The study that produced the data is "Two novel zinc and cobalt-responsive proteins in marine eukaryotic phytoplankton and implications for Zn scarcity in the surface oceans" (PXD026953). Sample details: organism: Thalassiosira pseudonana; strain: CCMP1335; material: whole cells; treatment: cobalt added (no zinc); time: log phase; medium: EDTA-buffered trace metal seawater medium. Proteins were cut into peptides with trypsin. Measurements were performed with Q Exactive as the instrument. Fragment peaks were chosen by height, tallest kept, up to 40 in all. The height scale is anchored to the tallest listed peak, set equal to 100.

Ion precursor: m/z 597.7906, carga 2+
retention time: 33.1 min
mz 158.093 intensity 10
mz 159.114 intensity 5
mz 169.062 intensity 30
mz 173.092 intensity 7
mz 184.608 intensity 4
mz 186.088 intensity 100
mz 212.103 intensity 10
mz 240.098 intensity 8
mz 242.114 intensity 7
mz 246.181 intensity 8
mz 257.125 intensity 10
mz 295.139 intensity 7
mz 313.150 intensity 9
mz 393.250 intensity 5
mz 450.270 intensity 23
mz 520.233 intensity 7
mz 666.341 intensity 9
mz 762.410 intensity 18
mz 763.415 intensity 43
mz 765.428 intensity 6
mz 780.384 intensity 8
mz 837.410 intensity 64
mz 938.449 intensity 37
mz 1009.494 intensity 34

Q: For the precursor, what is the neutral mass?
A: Applying (m/z − 1.00728) × 2 yields 1193.567 Da.

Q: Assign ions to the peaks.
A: 246.181 = y2 +VK, 393.250 = y3 +F, 450.270 = y4 +G, 666.341 = y6 +SE, 780.384 = y7 +N, 837.410 = y8 +G, 938.449 = y9 +T, 1009.494 = y10 +A, 186.088 = b2 +AN, 257.125 = b3 +A, 169.062 = b2-NH3, 240.098 = b3-NH3, 158.093 = a2, 173.092 = AT internal

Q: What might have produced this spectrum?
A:
* ANATGNSEGFVK, 99%